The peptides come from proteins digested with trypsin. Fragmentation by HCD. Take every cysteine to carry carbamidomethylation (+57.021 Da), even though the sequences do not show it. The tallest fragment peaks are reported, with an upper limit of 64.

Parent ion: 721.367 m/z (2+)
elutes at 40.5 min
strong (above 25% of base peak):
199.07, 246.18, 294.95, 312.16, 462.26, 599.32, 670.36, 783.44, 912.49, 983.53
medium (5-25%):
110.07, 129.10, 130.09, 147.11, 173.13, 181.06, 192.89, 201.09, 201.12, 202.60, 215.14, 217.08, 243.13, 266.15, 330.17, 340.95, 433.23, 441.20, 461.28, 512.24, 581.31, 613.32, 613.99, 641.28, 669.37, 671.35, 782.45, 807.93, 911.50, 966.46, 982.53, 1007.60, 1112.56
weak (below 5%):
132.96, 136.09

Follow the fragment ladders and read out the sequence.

The neutral mass of the precursor (m/z 721.367, 2+) is 1440.719 Da.

Reading the y ions from the C-terminus, with water plus a proton (19.018) as the start:
y1 147.11: +128.09 = K
y2 246.18: +99.07 = V
y4 462.26: +216.08 = a gap (could be D + T, or E + S, in either order)
y5 599.32: +137.06 = H
y6 670.36: +71.04 = A
y7 783.44: +113.08 = L/I
y8 912.49: +129.05 = E
y9 983.53: +71.04 = A
y10 1112.56: +129.03 = E
From: last y ion; to: whole peptide (MH+); difference: 329.17 = an open gap

b series, N-terminal residue first, counted from a proton (1.007):
b2 217.08: +216.07 = a gap (could be D + T, or E + S, in either order)
b3 330.17: +113.09 = L/I

So far the sequence reads (216.07 Da)LEAELAH(216.08 Da)VK, with masses in place of the unread parts. Any L could be I.

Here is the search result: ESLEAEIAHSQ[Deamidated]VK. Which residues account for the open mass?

216.07 = ES (calculated 216.075)
216.08 = SQ[Deamidated] (calculated 216.075)
Peptide mass: 1440.710 Da (calculated).

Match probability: 0.99
Identified fragments: 110.07 is imm H; 129.10 is y1-H2O+; 130.09 is y1-NH3+; 147.11 is y1+; 173.13 is int SL-CO; 199.07 is b2-H2O+; 201.09 is int EA; 201.12 is int SL; 215.14 is int LE-CO; 217.08 is b2+; 243.13 is int LE; 246.18 is y2+; 312.16 is b3-H2O+; 330.17 is b3+; 441.20 is b4-H2O+; 462.26 is y4+; 512.24 is b5-H2O+; 581.31 is y5-H2O+; 599.32 is y5+; 613.32 is y11++; 641.28 is b6-H2O+; 670.36 is y6+; 783.44 is y7+; 912.49 is y8+; 983.53 is y9+; 1112.56 is y10+